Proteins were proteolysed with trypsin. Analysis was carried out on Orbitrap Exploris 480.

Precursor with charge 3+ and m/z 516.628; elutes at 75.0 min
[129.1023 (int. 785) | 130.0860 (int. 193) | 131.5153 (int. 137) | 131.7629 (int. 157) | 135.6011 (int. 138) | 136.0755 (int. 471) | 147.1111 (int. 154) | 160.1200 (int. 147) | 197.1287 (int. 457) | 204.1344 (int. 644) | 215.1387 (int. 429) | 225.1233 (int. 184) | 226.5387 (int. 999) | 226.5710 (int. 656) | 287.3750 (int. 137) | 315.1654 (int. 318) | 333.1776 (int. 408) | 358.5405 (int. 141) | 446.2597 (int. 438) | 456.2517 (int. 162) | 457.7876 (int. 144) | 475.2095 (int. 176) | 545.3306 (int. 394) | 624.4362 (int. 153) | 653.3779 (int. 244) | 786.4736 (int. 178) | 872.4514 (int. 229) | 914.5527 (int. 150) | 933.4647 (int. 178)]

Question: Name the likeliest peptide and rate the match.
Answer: ELDYLKQLVIEGK
Match confidence: 99%

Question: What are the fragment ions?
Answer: 147.1111 -> y(1); 204.1344 -> y(2); 333.1776 -> y(3); 446.2597 -> y(4); 545.3306 -> y(5); 786.4736 -> y(7); 457.7876 -> y(8)^2; 653.3779 -> y(11)^2; 129.1023 -> y(1)-18; 130.0860 -> y(1)-17; 315.1654 -> y(3)-18; 225.1233 -> b(2)-18; 872.4514 -> b(7)-18; 215.1387 -> a(2); 136.0755 -> immonium Y

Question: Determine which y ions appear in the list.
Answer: y1, y2, y3, y4, y5, y7, y8 and y11.

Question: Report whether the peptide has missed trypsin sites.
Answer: Missed after K6; count 1.

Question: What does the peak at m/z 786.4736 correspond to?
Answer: The peak at m/z 786.4736 belongs to y(7), i.e. the last 7 residues (QLVIEGK), charge 1+.

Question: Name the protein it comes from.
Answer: Membrane protein (JM64_07620, A0A172T4E5, Fervidobacterium pennivorans), residues 332 to 344; the same sequence is also encoded elsewhere (other genes: 1).